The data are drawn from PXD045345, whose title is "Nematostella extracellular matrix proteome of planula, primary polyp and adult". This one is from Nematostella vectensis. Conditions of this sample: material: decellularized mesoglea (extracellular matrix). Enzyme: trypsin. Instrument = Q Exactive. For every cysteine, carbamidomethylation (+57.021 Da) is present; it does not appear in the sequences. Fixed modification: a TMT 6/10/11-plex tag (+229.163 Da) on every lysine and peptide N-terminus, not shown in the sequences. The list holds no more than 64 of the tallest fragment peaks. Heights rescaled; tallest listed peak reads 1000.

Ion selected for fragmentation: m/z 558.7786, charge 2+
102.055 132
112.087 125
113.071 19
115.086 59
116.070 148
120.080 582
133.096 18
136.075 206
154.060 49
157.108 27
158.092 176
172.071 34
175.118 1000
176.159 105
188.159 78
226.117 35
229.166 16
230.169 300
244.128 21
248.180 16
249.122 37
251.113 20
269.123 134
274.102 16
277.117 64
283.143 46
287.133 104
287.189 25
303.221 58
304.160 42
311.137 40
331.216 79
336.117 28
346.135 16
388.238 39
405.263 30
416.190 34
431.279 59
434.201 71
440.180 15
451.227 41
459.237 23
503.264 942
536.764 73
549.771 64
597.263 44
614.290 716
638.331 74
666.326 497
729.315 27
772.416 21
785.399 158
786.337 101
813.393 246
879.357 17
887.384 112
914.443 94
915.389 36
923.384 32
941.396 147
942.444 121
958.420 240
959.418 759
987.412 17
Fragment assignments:
mz,ion
175.118,y1 +R
304.160,y2 +E
451.227,y3 +F
614.290,y4 +Y
729.315,y5 +D
786.337,y6 +G
331.216,b1 +T
388.238,b2 +G
503.264,b3 +D
666.326,b4 +Y
813.393,b5 +F
942.444,b6 +E
157.108,y1-H2O
158.092,y1-NH3
287.133,y2-NH3
434.201,y3-NH3
597.263,y4-NH3
303.221,a1
638.331,a4
785.399,a5
914.443,a6
549.771,precursor-H2O 2+
249.122,internal-FE-CO
277.117,internal-FE
283.143,internal-YF-CO
311.137,internal-YF
336.117,internal-GDY
440.180,internal-YFE
102.055,imm. E
112.087,imm. R-NH3
120.080,imm. F
136.075,imm. Y
230.169,whole tag
Suggested sequence: TGDYFER
Conf.: very strong, 99%
Theoretical neutral mass: 1115.5450 Da
Mass error: -2.1 ppm
Bonds covered: 6 of 6
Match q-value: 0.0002
Species: Nematostella vectensis
Measured neutral mass: 1115.543 Da
Order taken from the database: none